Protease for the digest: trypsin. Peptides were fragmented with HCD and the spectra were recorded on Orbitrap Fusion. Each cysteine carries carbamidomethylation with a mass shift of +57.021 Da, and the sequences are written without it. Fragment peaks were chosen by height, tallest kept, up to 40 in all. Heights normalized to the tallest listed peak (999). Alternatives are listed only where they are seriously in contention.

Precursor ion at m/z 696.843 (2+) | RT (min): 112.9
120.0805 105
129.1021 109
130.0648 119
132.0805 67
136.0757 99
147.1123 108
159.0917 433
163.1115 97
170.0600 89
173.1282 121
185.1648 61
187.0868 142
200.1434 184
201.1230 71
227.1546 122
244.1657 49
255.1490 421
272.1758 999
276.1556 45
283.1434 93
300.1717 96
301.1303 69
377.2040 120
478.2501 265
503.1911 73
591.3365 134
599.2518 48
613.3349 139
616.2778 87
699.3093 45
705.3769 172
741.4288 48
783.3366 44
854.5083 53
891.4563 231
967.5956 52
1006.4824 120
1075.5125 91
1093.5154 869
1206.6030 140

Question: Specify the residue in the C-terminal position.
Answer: Lysine [K].

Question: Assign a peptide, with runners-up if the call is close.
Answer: WISDWNLTTEK (confidence 0.99)

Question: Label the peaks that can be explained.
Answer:
ion	m/z
a2	272.1758
y9	1093.5154
W immonium	159.0917
y4	478.2501
y7	891.4563
y6	705.3769
y10	1206.6030
y5	591.3365
internal IS-28	173.1282
y8	1006.4824
y3	377.2040
y1-18	129.1021
y1	147.1123
b2	300.1717
y9-18	1075.5125
internal SDWN	503.1911
internal IS	201.1230
internal WN	301.1303
y2	276.1556

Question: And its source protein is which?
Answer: Eukaryotic translation initiation factor 3 subunit M (EIF3M, Q7L2H7), residues 150 to 160.

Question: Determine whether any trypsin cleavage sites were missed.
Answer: No.